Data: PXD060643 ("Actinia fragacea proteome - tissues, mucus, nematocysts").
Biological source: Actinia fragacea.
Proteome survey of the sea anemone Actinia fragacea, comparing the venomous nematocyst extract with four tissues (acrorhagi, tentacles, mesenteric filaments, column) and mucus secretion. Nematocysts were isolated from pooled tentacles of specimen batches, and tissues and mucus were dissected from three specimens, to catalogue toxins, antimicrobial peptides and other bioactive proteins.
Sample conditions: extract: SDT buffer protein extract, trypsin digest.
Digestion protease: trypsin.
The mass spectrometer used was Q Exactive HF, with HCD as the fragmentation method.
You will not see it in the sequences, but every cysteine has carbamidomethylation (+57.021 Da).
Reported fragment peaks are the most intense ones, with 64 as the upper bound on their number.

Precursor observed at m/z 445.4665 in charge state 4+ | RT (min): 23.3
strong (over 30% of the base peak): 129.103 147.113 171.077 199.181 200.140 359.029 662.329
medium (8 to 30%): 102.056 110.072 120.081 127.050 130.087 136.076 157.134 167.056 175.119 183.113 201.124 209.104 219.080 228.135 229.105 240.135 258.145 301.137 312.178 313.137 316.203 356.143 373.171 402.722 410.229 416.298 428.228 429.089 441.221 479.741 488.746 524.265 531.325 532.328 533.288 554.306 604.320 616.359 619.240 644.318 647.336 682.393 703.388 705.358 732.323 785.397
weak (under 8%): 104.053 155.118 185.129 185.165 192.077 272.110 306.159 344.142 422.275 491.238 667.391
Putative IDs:
1. DMEKDIAGDTSGHFKK | almost certain, 99%
Calculated monoisotopic mass: 1777.8305 Da | Intensity explained: 29% | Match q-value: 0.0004 | Measured neutral mass: 1777.837 Da | Residues the ladder does not order: D1-D5, G8-D9, G12-H13, F14-K15
Ion assignments:
| m/z | ion |
|---|---|
| 129.103 | y1-H2O |
| 147.113 | y1 |
| 110.072 | immonium H |
| 619.240 | b5 |
| 219.080 | a2 |
| 488.746 | y9 2+ |
| 130.087 | y1-NH3 |
| 373.171 | internal-EKD |
| 120.081 | immonium F |
| 524.265 | y10 2+ |
| 402.722 | y7 2+ |
| 102.056 | immonium E |
| 703.388 | y6 |
| 732.323 | b6 |
| 479.741 | y9-H2O 2+ |
| 616.359 | y5 |
| 422.275 | y3 |
| 104.053 | immonium M |